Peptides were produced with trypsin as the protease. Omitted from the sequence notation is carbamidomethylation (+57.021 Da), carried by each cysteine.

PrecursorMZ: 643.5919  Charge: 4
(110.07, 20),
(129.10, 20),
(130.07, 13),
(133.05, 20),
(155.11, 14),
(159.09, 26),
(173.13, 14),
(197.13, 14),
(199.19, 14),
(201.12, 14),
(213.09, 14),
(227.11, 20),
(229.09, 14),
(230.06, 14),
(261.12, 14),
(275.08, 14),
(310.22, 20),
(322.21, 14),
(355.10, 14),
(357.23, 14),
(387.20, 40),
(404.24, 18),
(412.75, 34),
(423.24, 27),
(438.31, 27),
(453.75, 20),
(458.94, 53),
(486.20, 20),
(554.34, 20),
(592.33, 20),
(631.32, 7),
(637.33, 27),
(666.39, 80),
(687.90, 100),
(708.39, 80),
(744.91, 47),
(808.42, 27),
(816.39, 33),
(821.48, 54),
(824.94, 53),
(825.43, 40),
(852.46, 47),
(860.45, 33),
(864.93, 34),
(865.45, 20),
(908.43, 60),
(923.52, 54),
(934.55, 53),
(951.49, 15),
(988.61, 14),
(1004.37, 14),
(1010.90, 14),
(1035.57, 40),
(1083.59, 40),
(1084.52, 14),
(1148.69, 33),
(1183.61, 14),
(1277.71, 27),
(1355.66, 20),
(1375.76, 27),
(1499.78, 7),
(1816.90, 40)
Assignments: 110.07: imm(H) | 159.09: imm(W) | 213.09: PD internal | 322.21: b3-NH3 | 387.20: y3 | 438.31: b4 | 453.75: b8-NH3^2 | 458.94: y12^3 | 637.33: y5 | 666.39: b6 | 687.90: y12^2 | 708.39: y6 | 744.91: y13^2 | 821.48: y7 | 824.94: y14^2 | 852.46: b7 | 860.45: y15^2 | 923.52: b8 | 934.55: y8 | 1148.69: y10 | 1277.71: y11
Suggested sequence: KPLVNNWACNPELTLIAHLPDR (99%)
PTMs: only the fixed ones; Monoisotopic mass: 2570.3428 Da; Explained intensity: 51%; Bonds covered: 13 of 21; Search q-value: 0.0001; Neutral mass: 2570.338 Da; Order taken from the database: K1-V4, L13-T14, H18-L19, P20-R22